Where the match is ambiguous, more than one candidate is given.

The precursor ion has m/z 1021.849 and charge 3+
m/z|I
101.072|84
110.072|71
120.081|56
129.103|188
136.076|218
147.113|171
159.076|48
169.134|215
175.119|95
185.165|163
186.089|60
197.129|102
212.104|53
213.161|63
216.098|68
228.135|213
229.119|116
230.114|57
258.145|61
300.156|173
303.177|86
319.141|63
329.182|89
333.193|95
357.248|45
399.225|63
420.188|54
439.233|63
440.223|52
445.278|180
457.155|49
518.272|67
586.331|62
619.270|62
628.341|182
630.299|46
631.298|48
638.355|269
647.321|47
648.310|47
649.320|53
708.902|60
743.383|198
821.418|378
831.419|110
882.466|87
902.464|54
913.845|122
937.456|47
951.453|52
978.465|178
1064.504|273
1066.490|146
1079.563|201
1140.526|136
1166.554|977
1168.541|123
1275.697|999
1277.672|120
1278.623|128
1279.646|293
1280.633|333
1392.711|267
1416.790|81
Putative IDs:
#1 VEAVQQNLYDGGEGATGVPVGYSDLVAVQK - fairly confident
PTMs: none; Formula: C134H211N35O47; Calculated monoisotopic mass: 3062.5197 Da; From protein: non-specific serine/threonine protein kinase (10C8.160, Q587H5); Residues: 679-708; Neutral mass: 3062.525 Da
Peak labels: 101.072 -> Imm-Q; 129.103 -> y1-H2O; 136.076 -> Imm-Y; 147.113 -> y1; 212.104 -> int(GAT-H2O); 229.119 -> b2; 230.114 -> int(GAT); 258.145 -> y2-NH3; 300.156 -> b3; 329.182 -> int(ATGV); 399.225 -> b4; 445.278 -> y4; 619.270 -> int(PVGYSD); 638.355 -> y12++; 882.466 -> b8; 1275.697 -> y12

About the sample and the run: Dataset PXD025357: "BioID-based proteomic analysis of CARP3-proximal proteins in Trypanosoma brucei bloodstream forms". Sample: Trypanosoma brucei. Conditions of this sample: material: cells; time: bloodstream form. Protein digestion was performed with trypsin. Instrument | Q Exactive. Fragments with a clear isotope pattern were recalculated as singly charged ions.